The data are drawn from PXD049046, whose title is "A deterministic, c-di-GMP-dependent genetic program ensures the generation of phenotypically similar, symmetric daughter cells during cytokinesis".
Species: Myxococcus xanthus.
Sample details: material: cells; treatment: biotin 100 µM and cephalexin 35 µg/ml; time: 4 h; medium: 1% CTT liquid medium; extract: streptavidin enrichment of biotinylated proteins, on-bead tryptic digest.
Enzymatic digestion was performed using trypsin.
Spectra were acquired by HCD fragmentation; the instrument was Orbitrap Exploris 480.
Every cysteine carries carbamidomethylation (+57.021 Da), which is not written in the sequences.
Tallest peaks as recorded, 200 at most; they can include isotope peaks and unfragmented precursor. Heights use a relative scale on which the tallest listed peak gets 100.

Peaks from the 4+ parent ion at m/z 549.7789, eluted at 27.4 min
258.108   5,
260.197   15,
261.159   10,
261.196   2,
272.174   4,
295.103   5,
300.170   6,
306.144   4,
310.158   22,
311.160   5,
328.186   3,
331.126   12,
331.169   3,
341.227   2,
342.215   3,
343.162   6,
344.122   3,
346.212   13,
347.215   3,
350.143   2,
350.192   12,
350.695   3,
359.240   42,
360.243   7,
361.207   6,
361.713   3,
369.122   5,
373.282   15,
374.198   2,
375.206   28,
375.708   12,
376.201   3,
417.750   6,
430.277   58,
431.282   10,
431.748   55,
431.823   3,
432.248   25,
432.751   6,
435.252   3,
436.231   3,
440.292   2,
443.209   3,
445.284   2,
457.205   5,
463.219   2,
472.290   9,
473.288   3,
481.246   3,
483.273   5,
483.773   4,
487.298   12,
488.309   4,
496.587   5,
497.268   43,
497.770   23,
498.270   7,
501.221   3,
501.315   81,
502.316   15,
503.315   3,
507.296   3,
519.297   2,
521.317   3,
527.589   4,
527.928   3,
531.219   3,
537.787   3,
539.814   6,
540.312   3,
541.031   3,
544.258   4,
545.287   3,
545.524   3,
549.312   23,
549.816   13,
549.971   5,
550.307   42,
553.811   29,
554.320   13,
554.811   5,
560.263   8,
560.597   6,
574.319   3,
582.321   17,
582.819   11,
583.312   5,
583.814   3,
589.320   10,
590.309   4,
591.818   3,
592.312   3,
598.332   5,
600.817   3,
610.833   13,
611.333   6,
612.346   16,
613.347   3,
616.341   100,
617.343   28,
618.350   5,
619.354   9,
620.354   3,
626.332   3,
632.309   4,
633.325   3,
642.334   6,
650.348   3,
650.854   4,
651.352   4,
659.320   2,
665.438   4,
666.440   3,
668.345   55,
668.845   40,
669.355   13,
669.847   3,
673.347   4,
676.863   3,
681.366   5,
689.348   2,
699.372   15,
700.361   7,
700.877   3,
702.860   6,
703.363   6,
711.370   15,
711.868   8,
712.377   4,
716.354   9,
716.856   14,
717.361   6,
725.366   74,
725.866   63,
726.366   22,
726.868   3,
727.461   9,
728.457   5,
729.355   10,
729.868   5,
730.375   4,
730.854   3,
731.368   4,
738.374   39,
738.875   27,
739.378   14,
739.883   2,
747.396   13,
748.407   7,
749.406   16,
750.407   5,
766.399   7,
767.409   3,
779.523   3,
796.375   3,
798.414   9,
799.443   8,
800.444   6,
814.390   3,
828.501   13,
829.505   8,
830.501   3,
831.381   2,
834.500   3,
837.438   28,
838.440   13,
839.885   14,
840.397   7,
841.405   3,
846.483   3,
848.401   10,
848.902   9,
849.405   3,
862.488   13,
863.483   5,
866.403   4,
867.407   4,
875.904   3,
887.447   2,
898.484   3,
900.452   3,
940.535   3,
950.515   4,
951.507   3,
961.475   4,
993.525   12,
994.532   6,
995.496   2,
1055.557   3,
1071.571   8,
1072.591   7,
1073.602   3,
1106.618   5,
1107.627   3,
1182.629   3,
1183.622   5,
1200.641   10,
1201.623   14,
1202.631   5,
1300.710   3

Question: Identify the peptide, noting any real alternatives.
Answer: RLAVGDHLMLGGDNMDAALAR
How sure: 99%

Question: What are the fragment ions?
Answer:
258.11: internal DAA
341.23: b3
342.22: y3-NH3
343.16: internal AVGD
344.12: internal GGDN
359.24: y3
360.24: y3+i
374.20: y7^2
375.21: b7^2
375.71: b7^2+i
430.28: y4
431.28: y4+i
431.75: b8^2
432.25: b8^2+i
432.75: b8^2+2i
497.27: b9^2
497.77: b9^2+i
498.27: b9^2+2i
501.32: y5
502.32: y5+i
503.32: y5+2i
527.59: b15^3
527.93: b15^3+i
545.52: precursor-NH3^4
553.81: b10^2
582.32: b11^2
582.82: b11^2+i
598.33: y6-H2O
610.83: b12^2
611.33: b12^2+i
612.35: b6
613.35: b6+i
616.34: y6
617.34: y6+i
618.35: y6+2i
668.35: b13^2
668.85: b13^2+i
716.86: b14-NH3^2
717.36: b14-NH3^2+i
725.37: b14^2
725.87: b14^2+i
726.37: b14^2+2i
726.87: b14^2+3i
749.41: b7
750.41: b7+i
834.50: a8
839.89: b16-NH3^2
848.40: b16^2
848.90: b16^2+i
849.41: b16^2+2i
862.49: b8
993.53: b9
994.53: b9+i
1106.62: b10
1107.63: b10+i

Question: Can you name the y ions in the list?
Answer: y3, y4, y5, y6 and y7.